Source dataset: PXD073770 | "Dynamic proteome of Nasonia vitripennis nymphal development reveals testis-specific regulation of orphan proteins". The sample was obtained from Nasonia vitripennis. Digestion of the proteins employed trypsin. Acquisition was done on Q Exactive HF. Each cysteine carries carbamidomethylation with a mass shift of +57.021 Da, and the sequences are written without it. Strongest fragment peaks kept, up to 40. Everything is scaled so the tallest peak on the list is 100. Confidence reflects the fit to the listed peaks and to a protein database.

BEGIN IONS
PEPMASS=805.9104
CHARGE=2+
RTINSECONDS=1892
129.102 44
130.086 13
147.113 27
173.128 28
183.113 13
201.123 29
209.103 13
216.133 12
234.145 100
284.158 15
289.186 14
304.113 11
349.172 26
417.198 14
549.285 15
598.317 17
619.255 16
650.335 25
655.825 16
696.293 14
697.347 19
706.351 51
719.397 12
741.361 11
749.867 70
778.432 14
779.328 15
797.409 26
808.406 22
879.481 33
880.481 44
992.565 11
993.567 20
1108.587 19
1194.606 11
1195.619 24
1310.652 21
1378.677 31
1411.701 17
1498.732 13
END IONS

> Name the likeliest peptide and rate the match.
ISTDSDITKTSIDSK
Match probability: 99%
Also possible: none close

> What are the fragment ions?
129.102 y1-H2O+
130.086 y1-NH3+
147.113 y1+
173.128 a2+
183.113 b2-H2O+
201.123 b2+
216.133 y2-H2O+
234.145 y2+
284.158 b3-H2O+
304.113 internal STD
349.172 y3+
417.198 b4+
549.285 y5+
619.255 b6+
650.335 y6+
697.347 y13-NH3++
778.432 y7+
879.481 y8+
992.565 y9+
1194.606 y11+

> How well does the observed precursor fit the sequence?
Computed m/z 805.9096, giving +1.0 ppm error.

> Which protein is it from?
Apolipophorins (100120378, A0A7M7G5E8), residues 1497 to 1511.

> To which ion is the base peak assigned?
Ion: y2+. m/z: 234.145. Corresponds to the last 2 residues (SK), charge 1+.

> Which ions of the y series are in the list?
y1, y2, y3, y5, y6, y7, y8, y9 and y11.